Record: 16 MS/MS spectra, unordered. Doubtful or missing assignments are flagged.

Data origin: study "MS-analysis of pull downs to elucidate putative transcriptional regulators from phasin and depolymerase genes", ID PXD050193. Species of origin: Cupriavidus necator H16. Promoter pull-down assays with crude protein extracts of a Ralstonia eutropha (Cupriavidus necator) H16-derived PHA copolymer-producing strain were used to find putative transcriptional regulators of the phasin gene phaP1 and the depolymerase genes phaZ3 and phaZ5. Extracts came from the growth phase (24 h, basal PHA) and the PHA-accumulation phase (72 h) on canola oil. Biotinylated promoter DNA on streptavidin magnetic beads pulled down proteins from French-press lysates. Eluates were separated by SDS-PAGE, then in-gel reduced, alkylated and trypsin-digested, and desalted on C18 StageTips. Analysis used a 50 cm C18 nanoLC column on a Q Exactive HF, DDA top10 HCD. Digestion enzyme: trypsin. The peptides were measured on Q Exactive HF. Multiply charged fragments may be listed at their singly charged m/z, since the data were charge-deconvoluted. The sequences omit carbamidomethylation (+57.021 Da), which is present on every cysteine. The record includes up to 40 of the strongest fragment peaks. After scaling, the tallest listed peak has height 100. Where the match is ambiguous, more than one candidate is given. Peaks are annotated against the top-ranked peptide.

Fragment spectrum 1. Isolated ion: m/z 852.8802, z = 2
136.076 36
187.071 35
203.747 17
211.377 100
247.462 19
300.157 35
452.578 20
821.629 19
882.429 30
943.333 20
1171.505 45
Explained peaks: imm Y at 136.076; b2 at 187.071; b3 at 300.157; y8 at 882.429; y10 at 1171.505
Leading candidate: EGIAYCESVGDYVSR
Match confidence: 0.90
Chemical formula: C72H109N19O27S; Theoretical neutral mass: 1703.7461 Da; Precursor error: -0.1 ppm; Intensity explained: 48%

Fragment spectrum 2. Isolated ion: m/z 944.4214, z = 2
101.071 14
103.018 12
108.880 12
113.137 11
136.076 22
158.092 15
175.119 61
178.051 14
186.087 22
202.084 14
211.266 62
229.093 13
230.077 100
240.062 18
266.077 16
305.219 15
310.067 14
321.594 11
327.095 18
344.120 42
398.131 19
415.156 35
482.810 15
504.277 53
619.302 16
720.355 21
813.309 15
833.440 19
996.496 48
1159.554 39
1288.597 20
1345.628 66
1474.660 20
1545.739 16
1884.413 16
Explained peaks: imm Q at 101.071; imm Y at 136.076; y1-NH3 at 158.092; y1 at 175.119; internal-NA at 186.087; a2 at 202.084; b2 at 230.077; b3-NH3 at 327.095; b3 at 344.120; b4-NH3 at 398.131; b4 at 415.156; y4 at 504.277; y5 at 619.302; y6 at 720.355; y7 at 833.440; y8 at 996.496; y9 at 1159.554; y10 at 1288.597; y11 at 1345.628
Leading candidate: NDNAQGEYYLTDTVER
Match confidence: 0.99
Chemical formula: C79H118N22O32; Theoretical neutral mass: 1886.8282 Da; Precursor error: -0.0 ppm; Intensity explained: 70%

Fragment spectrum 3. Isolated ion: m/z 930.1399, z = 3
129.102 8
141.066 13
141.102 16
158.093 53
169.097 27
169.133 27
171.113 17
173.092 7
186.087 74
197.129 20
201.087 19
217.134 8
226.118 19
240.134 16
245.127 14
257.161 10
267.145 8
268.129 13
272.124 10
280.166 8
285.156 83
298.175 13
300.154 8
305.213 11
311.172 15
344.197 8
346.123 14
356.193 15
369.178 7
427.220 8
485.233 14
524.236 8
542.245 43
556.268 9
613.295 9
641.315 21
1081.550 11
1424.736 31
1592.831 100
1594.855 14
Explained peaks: y1-H2O at 129.102; internal-AP-CO at 141.102; a2 at 158.093; internal-AP at 169.097; internal-PV-CO at 169.133; internal-AV at 171.113; internal-AE-CO at 173.092; b2 at 186.087; internal-PV at 197.129; internal-AE at 201.087; internal-PF-CO at 217.134; internal-PF at 245.127; a3 at 257.161; b3-H2O at 267.145; b3-NH3 at 268.129; internal-AEA at 272.124; internal-PVT-H2O at 280.166; b3 at 285.156; internal-PVT at 298.175; internal-VAE at 300.154; internal-PFV at 344.197; internal-TED at 346.123; b4 at 356.193; internal-AEAP at 369.178; internal-PVTE at 427.220; b5 at 485.233; internal-PVTED at 542.245; b6 at 556.268; internal-PVTEDV at 641.315; y10 at 1081.550; y13 at 1424.736; y15 at 1592.831
Leading candidate: NAVAEAPVTEDVPAPFVFTDSAADKVK
Match confidence: 0.90
Chemical formula: C125H194N30O42; Theoretical neutral mass: 2787.3967 Da; Precursor error: +0.4 ppm; Intensity explained: 87%

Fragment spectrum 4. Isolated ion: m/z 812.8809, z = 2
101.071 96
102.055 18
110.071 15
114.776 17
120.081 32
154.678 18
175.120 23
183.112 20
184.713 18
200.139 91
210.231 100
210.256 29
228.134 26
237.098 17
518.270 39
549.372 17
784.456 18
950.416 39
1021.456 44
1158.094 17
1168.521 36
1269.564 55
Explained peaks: imm Q at 101.071; imm E at 102.055; imm F at 120.081; y1 at 175.120; a2 at 200.139; b2 at 228.134; y6 at 518.270; y10 at 950.416; y11 at 1021.456; y12 at 1168.521; y13 at 1269.564
Leading candidate: NLQTFASETDGGTAGR
Match confidence: 0.90
Chemical formula: C66H105N21O27; Theoretical neutral mass: 1623.7489 Da; Precursor error: -1.0 ppm; Intensity explained: 63%

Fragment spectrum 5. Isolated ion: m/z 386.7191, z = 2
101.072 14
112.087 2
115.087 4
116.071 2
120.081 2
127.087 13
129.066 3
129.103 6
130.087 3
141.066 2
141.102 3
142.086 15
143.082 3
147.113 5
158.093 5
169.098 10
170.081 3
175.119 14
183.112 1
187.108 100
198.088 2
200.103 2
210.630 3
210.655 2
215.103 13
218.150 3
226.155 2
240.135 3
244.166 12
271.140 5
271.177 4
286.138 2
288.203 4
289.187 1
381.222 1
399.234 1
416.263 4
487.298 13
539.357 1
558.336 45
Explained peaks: imm Q at 101.072; imm R-NH3 at 112.087; internal-AA-CO at 115.087; internal-AA at 143.082; y1-NH3 at 158.093; y1 at 175.119; a2 at 187.108; internal-AQ at 200.103; b2 at 215.103; internal-AAQ at 271.140; y2-NH3 at 271.177; b3 at 286.138; y2 at 288.203; y3-NH3 at 399.234; y3 at 416.263; y4 at 487.298; y5 at 558.336
Leading candidate: DVAAQLR
Match confidence: 0.99
Chemical formula: C32H57N11O11; Theoretical neutral mass: 771.4239 Da; Precursor error: -0.3 ppm; Intensity explained: 71%

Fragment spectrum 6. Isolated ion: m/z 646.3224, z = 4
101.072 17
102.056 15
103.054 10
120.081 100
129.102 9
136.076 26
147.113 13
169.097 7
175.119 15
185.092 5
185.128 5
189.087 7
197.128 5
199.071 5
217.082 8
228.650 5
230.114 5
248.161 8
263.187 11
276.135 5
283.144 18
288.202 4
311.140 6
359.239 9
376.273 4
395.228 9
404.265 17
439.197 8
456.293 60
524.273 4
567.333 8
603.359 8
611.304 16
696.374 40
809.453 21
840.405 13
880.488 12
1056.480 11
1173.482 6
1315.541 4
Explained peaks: imm Q at 101.072; imm E at 102.056; imm F at 120.081; imm Y at 136.076; internal-AP at 169.097; y1 at 175.119; internal-IA at 185.128; y4++ at 228.650; internal-FQ at 276.135; a2 at 283.144; y2 at 288.202; b2 at 311.140; y3 at 359.239; b3 at 439.197; y4 at 456.293; y5 at 603.359
Leading candidate: YFQIAAPLHHADEEEDLFPALR
Match confidence: 0.90
Chemical formula: C119H172N30O35; Theoretical neutral mass: 2581.2601 Da; Precursor error: +0.1 ppm; Intensity explained: 55%

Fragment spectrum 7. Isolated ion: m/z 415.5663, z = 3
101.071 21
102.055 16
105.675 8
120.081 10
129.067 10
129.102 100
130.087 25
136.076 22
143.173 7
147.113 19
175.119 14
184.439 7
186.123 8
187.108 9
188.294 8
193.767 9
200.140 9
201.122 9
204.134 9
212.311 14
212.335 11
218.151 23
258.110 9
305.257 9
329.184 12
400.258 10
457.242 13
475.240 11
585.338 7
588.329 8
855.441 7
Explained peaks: imm Q at 101.071; imm E at 102.055; y1-H2O at 129.102; y1-NH3 at 130.087; y1 at 147.113; b2 at 200.140; y2-NH3 at 201.122; y2 at 218.151; b6++ at 329.184; b4 at 400.258; y4-H2O at 457.242
Leading candidate: KAISEQLEQAK
Match confidence: 0.99
Chemical formula: C53H93N15O19; Theoretical neutral mass: 1243.6772 Da; Precursor error: -0.1 ppm; Intensity explained: 57%

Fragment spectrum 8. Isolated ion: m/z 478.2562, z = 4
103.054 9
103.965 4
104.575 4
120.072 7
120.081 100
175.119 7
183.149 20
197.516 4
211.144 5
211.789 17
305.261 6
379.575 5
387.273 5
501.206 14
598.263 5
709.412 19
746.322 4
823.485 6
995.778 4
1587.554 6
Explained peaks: imm F at 120.081; y1 at 175.119; internal-PL-CO at 183.149; internal-PL at 211.144; y3 at 387.273; b4 at 501.206; b5 at 598.263; y7 at 709.412
Leading candidate: DRNDPFVFPLGAGHVIR
Match confidence: 0.90
Chemical formula: C87H132N26O23; Theoretical neutral mass: 1908.9959 Da; Precursor error: -0.1 ppm; Intensity explained: 70%

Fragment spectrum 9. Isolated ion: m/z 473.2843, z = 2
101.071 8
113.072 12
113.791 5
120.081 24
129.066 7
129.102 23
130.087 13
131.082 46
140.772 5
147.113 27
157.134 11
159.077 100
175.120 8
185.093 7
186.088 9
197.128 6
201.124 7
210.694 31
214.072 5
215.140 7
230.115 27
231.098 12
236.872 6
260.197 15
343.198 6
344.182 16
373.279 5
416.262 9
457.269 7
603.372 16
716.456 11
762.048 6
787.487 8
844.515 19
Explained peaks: internal-GA-CO at 101.071; internal-GA at 129.066; y1-H2O at 129.102; y1-NH3 at 130.087; a2 at 131.082; y1 at 147.113; b2 at 159.077; internal-LT-H2O at 197.128; internal-LT at 215.140; b3 at 230.115; internal-TE at 231.098; y2 at 260.197; b4 at 343.198; internal-LTE at 344.182; y3 at 373.279; internal-LTEL at 457.269; y5 at 603.372; y6 at 716.456; y7 at 787.487; y8 at 844.515
Leading candidate: TGALTELLK
Match confidence: 0.99
Chemical formula: C42H76N10O14; Theoretical neutral mass: 944.5542 Da; Precursor error: -0.2 ppm; Intensity explained: 72%

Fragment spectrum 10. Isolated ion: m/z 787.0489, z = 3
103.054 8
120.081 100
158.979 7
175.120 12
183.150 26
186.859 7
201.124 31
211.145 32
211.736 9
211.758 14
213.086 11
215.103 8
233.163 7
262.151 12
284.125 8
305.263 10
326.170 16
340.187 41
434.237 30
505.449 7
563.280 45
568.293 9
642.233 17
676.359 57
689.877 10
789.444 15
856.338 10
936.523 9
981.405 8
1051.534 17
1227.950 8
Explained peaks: imm F at 120.081; y1 at 175.120; internal-LP-CO at 183.150; a2 at 201.124; internal-LP at 211.145; internal-PD at 213.086; internal-DV at 215.103; y2 at 262.151; internal-PDA at 284.125; b3 at 326.170; internal-PLE at 340.187; y4 at 434.237; y5 at 563.280; b5 at 568.293; y6 at 676.359; y7 at 789.444; y8 at 936.523; y9 at 1051.534
Leading candidate: DLPLEPDAGADDVDFILETASR
Match confidence: 0.90
Chemical formula: C102H159N25O39; Theoretical neutral mass: 2358.1227 Da; Precursor error: +0.9 ppm; Intensity explained: 80%

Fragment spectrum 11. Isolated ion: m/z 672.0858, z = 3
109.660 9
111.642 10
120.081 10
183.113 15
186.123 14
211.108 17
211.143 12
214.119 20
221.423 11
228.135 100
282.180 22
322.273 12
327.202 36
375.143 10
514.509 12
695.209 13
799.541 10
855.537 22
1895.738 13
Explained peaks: internal-NV-CO at 186.123; b2-NH3 at 211.108; internal-IP at 211.143; internal-NV at 214.119; b2 at 228.135; internal-PLA at 282.180; b3 at 327.202; y8 at 855.537
Leading candidate: INVVIPPLALEGPVVSIRK
Match confidence: 0.60

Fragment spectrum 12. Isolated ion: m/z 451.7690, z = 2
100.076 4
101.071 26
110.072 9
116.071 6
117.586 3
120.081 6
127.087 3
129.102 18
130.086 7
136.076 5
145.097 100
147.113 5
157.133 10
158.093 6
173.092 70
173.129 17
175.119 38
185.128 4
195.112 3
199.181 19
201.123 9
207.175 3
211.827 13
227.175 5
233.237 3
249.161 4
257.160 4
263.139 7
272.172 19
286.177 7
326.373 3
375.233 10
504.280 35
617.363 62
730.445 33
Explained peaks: a2 at 145.097; internal-AI-CO at 157.133; y1-NH3 at 158.093; b2 at 173.092; internal-TV-CO at 173.129; y1 at 175.119; internal-AI at 185.128; internal-IL-CO at 199.181; internal-TV at 201.123; internal-IL at 227.175; y2-NH3 at 257.160; b3 at 286.177; y3 at 375.233; y4 at 504.280; y5 at 617.363; y6 at 730.445
Leading candidate: TAILETVR
Match confidence: 0.99
Chemical formula: C39H71N11O13; Theoretical neutral mass: 901.5233 Da; Precursor error: +0.2 ppm; Intensity explained: 74%

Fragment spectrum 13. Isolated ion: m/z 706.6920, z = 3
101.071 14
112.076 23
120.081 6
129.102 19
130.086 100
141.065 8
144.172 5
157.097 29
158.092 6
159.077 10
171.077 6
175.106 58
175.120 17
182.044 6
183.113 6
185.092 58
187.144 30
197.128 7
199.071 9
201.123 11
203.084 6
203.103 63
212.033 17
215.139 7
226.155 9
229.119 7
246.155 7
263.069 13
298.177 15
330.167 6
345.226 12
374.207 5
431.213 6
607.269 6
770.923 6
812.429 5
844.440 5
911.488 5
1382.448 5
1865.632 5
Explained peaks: imm Q at 101.071; y1-NH3 at 158.092; a2 at 175.106; y1 at 175.120; b2-H2O at 185.092; internal-TL-CO at 187.144; internal-TL-H2O at 197.128; internal-LD-CO at 201.123; b2 at 203.103; internal-TL at 215.139; internal-LD at 229.119; y2 at 246.155; internal-DM(ox) at 263.069; b3-H2O at 298.177; internal-TLD at 330.167; y3 at 345.226; b4 at 431.213; y13++ at 770.923; y14-CH4SO++ at 812.429; y14++ at 844.440; y8-NH3 at 911.488
Leading candidate: TTLDM(ox)QNQLEGLRQEVAR
Match confidence: 0.45
Could also be: TTIDM(ox)QNQLEGLRQEVAR, 0.45
The I/L forms fit the peaks equally well.

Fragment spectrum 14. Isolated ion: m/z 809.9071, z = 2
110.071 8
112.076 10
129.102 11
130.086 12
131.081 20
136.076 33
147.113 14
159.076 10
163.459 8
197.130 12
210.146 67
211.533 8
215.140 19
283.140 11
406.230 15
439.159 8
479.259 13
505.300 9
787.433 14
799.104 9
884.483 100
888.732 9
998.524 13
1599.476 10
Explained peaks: y1-H2O at 129.102; y1-NH3 at 130.086; internal-GT-CO at 131.081; imm Y at 136.076; y1 at 147.113; internal-GT at 159.076; a2 at 215.140; internal-PNA at 283.140; y4 at 406.230; internal-PPNAV at 479.259; y5 at 505.300; y8 at 787.433; y9 at 884.483; y10 at 998.524
Leading candidate: ELGTGYNPPNAVSATK
Match confidence: 0.90
Chemical formula: C70H111N19O25; Theoretical neutral mass: 1617.7999 Da; Precursor error: -0.1 ppm; Intensity explained: 66%

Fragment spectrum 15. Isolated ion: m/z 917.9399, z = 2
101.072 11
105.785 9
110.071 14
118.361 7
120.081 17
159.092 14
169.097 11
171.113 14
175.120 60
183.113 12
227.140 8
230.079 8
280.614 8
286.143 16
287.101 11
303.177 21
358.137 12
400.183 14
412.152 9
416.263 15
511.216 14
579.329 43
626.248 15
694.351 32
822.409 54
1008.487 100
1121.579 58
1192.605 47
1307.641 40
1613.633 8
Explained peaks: imm Q at 101.072; imm W at 159.092; b2 at 171.113; y1 at 175.120; internal-DN at 230.079; b3 at 286.143; internal-GDN at 287.101; y2 at 303.177; internal-DNQ at 358.137; b4 at 400.183; y3 at 416.263; b5-NH3 at 511.216; y4 at 579.329; b6-NH3 at 626.248; y5 at 694.351; y6 at 822.409; y7 at 1008.487; y8 at 1121.579; y9 at 1192.605; y10 at 1307.641
Leading candidate: LGDNQDALWQDYLQR
Match confidence: 0.99
Chemical formula: C80H119N23O27; Theoretical neutral mass: 1833.8646 Da; Precursor error: +0.4 ppm; Intensity explained: 85%

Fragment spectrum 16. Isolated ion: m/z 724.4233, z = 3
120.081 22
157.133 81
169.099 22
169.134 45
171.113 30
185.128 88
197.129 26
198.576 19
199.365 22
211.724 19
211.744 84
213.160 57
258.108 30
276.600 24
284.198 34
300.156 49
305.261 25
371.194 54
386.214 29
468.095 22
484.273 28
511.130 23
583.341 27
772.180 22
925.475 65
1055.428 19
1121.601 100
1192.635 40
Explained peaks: a2 at 157.133; b2 at 185.128; internal-IDA at 300.156; y4 at 386.214; b5 at 484.273; y9 at 925.475; y11 at 1121.601; y12 at 1192.635
Leading candidate: ALIDALAVLVAPVPGEQKPGGR
Match confidence: 0.90
Chemical formula: C98H167N27O28; Theoretical neutral mass: 2170.2474 Da; Precursor error: +0.3 ppm; Intensity explained: 43%